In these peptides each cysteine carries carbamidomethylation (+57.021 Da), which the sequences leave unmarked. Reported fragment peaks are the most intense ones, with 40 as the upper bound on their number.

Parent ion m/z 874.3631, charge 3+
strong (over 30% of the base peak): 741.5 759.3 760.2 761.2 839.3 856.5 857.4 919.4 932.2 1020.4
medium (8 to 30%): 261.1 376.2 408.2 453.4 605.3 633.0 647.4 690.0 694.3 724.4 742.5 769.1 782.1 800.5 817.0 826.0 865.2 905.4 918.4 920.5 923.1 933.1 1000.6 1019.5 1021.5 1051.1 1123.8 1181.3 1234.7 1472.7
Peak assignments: y4 376.2; y6 605.3; y9 905.4; y9(2+) 453.4; y10 1020.4; y12(2+) 633.0; y18(2+) 932.2; y19(2+) 1000.6; y20(2+) 1051.1; b3 408.2; b6 759.3; b7 856.5; b13 1472.7; b20(2+) 1123.8; b21(2+) 1181.3; y18-H2O(2+) 923.1; y3 or b2-H2O 261.1; y16-H2O(2+) or b23(3+) 826.0; b7 M+1 857.4; y10 M+1 1021.5
Possible sequences:
#1 YDEITHPPSTTDDEN(+0.98)GDKNDN(+0.98)GGK (strong)
Mods: deamidation on N15 and deamidation on N21
Elemental formula: C106H157N29O49
Explained intensity: 56%
Backbone bonds with an ion: 12 of 23
From protein: SWI/SNF complex subunit SWI3 (SWI3, P32591)
Protein positions: 464-487
Protein's organism: Saccharomyces cerevisiae
Precursor neutral mass: 2620.067 Da
Order not shown by the fragments: Y1-E3, P8-D12, G16-K18, N19-D20, G22-K24

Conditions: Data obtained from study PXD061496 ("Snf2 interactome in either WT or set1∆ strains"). organism=Saccharomyces cerevisiae. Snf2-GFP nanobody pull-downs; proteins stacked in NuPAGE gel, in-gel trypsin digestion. Sample details: material: Snf2-GFP affinity purification; extract: GFP nanobody pull-down, in-gel trypsin digest. Proteins were subjected to digestion with trypsin. Which instrument? Orbitrap Fusion. Fragment tolerance: 0.5 m/z.